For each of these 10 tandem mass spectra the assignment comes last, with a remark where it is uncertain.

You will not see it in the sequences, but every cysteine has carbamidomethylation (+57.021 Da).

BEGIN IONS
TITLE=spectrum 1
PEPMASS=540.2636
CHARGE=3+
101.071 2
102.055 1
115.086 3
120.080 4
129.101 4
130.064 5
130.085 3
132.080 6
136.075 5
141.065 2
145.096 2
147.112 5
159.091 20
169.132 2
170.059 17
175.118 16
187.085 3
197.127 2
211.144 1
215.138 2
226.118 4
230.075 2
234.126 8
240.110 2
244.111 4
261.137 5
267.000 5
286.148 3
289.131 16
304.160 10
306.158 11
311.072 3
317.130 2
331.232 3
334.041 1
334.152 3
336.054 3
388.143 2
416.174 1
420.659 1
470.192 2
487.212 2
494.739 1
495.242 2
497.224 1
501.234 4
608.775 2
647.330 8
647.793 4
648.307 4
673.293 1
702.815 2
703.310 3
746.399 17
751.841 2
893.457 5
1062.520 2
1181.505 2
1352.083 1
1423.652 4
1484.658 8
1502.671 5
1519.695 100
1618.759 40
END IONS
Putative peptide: VPQLEIVPNSAEER plus a calcium ion in place of two protons (+37.947 Da), site not determined
How sure: fairly confident
Peak assignments: 1519.70 [y13], 1618.76 [p], 175.12 [y1], 304.16 [y2], 1502.67 [y13-NH3], 647.79 [y11²⁺], 286.15 [y2-H2O], 703.31 [y12-NH3²⁺], 101.07 [Q immonium], 702.82 [y12-H2O²⁺], 1181.51 [y10], 169.13 [a2], 470.19 [y8²⁺], 751.84 [y13-NH3²⁺], 197.13 [b2], 102.06 [E immonium], 420.66 [y7²⁺]

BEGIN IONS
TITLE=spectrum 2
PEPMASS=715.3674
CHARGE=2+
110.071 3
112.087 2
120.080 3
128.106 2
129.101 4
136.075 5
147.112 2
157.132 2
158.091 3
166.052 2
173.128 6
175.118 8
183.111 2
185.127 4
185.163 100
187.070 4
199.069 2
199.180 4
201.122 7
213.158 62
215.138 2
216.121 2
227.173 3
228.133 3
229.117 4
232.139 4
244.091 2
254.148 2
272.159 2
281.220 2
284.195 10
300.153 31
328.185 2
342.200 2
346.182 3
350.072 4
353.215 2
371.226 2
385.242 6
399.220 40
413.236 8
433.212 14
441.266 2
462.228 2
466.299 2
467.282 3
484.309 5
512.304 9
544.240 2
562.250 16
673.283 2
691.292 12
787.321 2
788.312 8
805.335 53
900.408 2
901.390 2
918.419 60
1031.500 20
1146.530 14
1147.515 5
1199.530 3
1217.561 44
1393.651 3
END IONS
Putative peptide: unknown

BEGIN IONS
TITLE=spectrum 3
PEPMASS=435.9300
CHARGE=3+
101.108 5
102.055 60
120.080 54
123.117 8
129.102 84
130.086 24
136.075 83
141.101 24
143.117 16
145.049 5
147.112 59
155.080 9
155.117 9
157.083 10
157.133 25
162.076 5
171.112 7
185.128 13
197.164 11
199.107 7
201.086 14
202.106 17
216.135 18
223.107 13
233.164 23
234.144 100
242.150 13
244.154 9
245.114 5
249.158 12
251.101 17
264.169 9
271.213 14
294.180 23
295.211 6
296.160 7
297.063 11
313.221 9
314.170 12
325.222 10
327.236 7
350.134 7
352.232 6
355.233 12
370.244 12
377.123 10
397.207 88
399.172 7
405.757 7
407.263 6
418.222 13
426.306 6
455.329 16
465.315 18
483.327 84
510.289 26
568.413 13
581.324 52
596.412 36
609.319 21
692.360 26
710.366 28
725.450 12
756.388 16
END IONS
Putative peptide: unidentified

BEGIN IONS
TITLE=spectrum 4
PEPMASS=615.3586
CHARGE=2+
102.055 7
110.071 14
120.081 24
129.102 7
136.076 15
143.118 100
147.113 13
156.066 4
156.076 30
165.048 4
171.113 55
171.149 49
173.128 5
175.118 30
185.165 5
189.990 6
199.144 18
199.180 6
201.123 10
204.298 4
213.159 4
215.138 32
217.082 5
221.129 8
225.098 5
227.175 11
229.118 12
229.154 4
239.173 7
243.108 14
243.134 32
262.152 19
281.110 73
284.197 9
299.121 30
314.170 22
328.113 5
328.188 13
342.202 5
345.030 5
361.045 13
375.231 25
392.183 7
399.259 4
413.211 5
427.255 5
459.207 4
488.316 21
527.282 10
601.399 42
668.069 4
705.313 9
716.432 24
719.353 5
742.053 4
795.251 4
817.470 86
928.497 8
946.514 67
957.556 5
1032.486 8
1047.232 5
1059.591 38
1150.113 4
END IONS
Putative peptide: GILESD[+14.0157]LLLSR
How sure: tentative
Alternatives: GILE[+14.0157]SDLLLSR, doubtful
The doubt is over which residue is modified.
Peak assignments, taking the likeliest candidate: 143.12 [a2], 817.47 [y7], 946.51 [y8], 171.11 [b2], 601.40 [y5], 1059.59 [y9], 215.14 [int(LE-CO)], 243.13 [int(LE)], 175.12 [y1], 375.23 [y3], 488.32 [y4], 262.15 [y2], 227.18 [int(IL)], 201.12 [int(LS)], 284.20 [b3], 928.50 [y8-H2O], 102.06 [E immonium], 199.18 [int(IL-CO)], 217.08 [int(ES)], 173.13 [int(LS-CO)], 459.21 [int(LESD[+14.0157])]

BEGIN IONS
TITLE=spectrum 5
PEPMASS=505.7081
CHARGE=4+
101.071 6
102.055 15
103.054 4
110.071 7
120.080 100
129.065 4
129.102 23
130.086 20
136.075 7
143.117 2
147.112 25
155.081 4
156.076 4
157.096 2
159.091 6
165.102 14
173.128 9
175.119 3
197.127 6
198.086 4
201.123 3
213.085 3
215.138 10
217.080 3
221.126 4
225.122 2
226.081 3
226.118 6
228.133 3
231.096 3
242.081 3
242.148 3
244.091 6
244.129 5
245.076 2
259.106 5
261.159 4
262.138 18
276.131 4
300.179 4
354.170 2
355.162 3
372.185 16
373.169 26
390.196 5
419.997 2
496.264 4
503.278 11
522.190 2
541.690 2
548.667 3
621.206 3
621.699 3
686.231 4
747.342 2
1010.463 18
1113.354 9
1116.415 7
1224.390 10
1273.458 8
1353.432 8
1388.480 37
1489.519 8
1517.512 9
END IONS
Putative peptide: FQSEEQQQTEDELQDK with a calcium ion in place of two protons (+37.947 Da) (unlocalised)
How sure: tentative
Peak assignments: 120.08 [F immonium], 1388.48 [b11], 373.17 [y3-NH3], 147.11 [y1], 129.10 [y1-H2O], 130.09 [y1-NH3], 262.14 [y2], 372.19 [y3-H2O], 102.06 [E immonium], 503.28 [y4], 1517.51 [b12], 1489.52 [a12], 1273.46 [b10], 244.09 [int(QD)], 101.07 [Q immonium], 244.13 [y2-H2O], 259.11 [b2-NH3], 390.20 [y3], 276.13 [b2], 217.08 [int(SE)], 242.15 [int(LQ)], 747.34 [y6], 245.08 [int(DE)]

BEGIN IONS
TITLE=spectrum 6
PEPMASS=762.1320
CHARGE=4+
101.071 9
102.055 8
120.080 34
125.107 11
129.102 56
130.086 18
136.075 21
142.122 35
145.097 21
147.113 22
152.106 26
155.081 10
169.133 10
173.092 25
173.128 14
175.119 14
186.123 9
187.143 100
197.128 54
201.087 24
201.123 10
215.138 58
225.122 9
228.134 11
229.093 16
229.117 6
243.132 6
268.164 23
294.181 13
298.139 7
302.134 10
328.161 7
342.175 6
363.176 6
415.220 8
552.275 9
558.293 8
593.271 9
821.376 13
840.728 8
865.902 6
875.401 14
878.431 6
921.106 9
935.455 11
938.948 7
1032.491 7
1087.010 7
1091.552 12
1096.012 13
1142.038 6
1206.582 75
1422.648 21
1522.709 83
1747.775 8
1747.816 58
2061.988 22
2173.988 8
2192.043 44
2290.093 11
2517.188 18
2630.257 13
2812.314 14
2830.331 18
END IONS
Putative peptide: TLIYGHSYGGYMTLKTLENDHEKVFK selected as M+1
How sure: tentative
Alternatives: TLIYGHSYGGYMTLKTLEN[+0.9840]DHEKVFK, doubtful
Either deamidation, or the instrument picked a heavier isotope.
Peak assignments, taking the likeliest candidate: 187.14 [a2], 215.14 [b2], 129.10 [y1-H2O], 197.13 [y3²⁺], 120.08 [F immonium], 147.11 [y1], 136.08 [Y immonium], 130.09 [y1-NH3], 2830.33 [y24], 294.18 [y2], 935.46 [b8], 102.06 [E immonium]

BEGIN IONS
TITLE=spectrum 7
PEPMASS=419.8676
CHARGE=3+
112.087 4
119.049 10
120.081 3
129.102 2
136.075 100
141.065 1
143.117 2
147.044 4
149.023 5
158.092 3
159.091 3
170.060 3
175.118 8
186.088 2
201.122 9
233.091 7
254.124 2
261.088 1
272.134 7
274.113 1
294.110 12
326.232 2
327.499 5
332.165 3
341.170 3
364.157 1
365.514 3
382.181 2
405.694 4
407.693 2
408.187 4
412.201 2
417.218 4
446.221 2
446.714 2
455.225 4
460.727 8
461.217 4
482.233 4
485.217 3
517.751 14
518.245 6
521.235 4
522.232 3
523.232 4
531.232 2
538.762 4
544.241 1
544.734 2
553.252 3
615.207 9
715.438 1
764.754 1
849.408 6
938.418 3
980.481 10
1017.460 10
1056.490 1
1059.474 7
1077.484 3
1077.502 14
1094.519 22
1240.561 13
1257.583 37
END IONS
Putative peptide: YNAVEILQNR with a calcium ion in place of two protons (+37.947 Da) (unlocalised)
How sure: fairly confident
Peak assignments: 136.08 [Y immonium], 1257.58 [p], 1094.52 [y9], 1077.50 [y9-NH3], 980.48 [y8], 615.21 [b5], 175.12 [y1], 272.13 [y2-NH3], 327.50 [y8³⁺], 417.22 [y3], 538.76 [y9-H2O²⁺], 405.69 [y6²⁺], 482.23 [y8-NH3²⁺], 112.09 [R-NH3 immonium], 455.23 [y7²⁺], 158.09 [y1-NH3], 365.51 [y9³⁺], 446.22 [y7-H2O²⁺], 446.71 [y7-NH3²⁺], 186.09 [int(NA)], 261.09 [b2-NH3]

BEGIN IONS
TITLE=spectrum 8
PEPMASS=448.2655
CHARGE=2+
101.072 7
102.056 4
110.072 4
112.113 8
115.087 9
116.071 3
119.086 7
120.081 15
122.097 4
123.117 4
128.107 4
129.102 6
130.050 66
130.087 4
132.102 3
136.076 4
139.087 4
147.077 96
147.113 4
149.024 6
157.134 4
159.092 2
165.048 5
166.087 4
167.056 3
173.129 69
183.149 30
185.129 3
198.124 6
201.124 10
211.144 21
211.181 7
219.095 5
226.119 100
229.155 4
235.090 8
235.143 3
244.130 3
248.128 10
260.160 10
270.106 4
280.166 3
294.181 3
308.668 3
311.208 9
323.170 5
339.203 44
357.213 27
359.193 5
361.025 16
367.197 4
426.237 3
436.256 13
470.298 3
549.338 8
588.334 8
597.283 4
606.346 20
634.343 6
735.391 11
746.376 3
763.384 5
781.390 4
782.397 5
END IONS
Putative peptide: QPISIPQI
How sure: fairly confident
Theoretical neutral mass: 894.5175 Da
Bonds covered: 6 of 7
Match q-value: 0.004
Stretches of unproven order: Q1-P2
Peak assignments: 226.12 [b2], 339.20 [b3], 357.21 [y3], 260.16 [y2], 311.21 [a3], 101.07 [a1], 198.12 [a2], 132.10 [y1], 426.24 [b4], 470.30 [y4]

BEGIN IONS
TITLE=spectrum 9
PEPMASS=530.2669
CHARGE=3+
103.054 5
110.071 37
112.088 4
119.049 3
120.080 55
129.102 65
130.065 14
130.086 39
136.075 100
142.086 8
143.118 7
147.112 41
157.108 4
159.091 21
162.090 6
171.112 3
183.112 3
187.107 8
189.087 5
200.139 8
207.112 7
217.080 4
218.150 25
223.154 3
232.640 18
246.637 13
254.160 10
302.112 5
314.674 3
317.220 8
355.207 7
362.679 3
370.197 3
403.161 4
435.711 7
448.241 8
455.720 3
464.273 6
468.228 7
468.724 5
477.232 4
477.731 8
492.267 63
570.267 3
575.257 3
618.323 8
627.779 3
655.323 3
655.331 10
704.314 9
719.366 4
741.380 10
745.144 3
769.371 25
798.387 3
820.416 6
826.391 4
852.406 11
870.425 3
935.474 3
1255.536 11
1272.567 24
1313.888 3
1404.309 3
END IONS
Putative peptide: unidentified

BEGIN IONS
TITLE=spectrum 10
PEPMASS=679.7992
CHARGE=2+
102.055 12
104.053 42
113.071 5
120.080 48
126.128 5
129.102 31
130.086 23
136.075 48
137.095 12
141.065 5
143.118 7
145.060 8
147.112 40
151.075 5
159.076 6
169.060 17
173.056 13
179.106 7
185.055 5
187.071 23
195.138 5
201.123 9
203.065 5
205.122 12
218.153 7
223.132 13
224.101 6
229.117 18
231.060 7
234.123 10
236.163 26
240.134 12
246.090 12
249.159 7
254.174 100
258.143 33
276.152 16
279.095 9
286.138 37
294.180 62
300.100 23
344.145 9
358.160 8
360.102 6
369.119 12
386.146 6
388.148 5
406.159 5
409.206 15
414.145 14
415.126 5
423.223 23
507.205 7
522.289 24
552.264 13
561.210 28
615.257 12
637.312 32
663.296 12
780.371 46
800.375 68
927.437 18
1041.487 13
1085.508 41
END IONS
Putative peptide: EGMNFVEEFEK
How sure: confident
Theoretical neutral mass: 1357.5860 Da
Bonds covered: 8 of 10
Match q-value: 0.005
Stretches of unproven order: E1-G2, V6-E7
Peak assignments: 120.08 [F immonium], 780.37 [y6], 104.05 [M immonium], 147.11 [y1], 258.14 [y2-H2O], 129.10 [y1-H2O], 561.21 [b5-H2O], 187.07 [b2], 130.09 [y1-NH3], 423.22 [y3], 300.10 [b3-H2O], 927.44 [y7], 169.06 [b2-H2O], 276.15 [y2], 414.15 [b4-H2O], 1041.49 [y8], 552.26 [y4], 102.06 [a1], 663.30 [y5-H2O], 358.16 [int(VEE)], 159.08 [a2], 415.13 [b4-NH3], 406.16 [int(EEF)], 388.15 [int(EEF-H2O)]

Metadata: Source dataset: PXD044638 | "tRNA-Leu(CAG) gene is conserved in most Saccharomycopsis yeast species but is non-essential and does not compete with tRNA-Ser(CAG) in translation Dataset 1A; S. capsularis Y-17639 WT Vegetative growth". The biological source of the sample is Saccharomycopsis capsularis. Digestion was done with trypsin. The measurements were made on Q Exactive. Where isotope peaks gave a fragment's charge, it was converted to its singly charged m/z.